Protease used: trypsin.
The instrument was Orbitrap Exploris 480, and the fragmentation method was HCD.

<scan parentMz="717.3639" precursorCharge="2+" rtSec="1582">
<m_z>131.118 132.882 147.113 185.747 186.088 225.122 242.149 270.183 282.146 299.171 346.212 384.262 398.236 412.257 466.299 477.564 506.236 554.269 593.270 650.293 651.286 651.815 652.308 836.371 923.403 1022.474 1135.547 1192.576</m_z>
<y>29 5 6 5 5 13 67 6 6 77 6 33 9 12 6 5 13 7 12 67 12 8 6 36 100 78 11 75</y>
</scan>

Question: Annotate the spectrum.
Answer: {"y9": 923.40, "y10": 1022.47, "b3": 299.17, "y12": 1192.58, "y7": 650.29, "b2": 242.15, "y8": 836.37, "a4": 384.26, "b2-NH3": 225.12, "y5": 506.24, "b4": 412.26, "y6": 593.27, "y11": 1135.55, "QGIV internal": 398.24, "y13-H2O 2+": 651.82, "b3-NH3": 282.15, "GIV internal": 270.18, "y1": 147.11, "y3": 346.21, "y13-NH3 2+": 652.31, "QG internal": 186.09}

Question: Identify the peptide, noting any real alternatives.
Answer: LQGIVSWGSGCAQK, near certain, 99%

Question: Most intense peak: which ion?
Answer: The signal at m/z 923.403 corresponds to y9, namely the last 9 residues (SWGSGCAQK), charge 1+.

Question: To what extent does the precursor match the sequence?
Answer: Compared with the calculated m/z (717.3639), the error amounts to 0.0 ppm.

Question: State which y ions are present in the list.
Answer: y1, y3, y5, y6, y7, y8, y9, y10, y11 and y12.

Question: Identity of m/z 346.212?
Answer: Peak at m/z 346.212, assigned y3: the last 3 residues (AQK), charge 1+.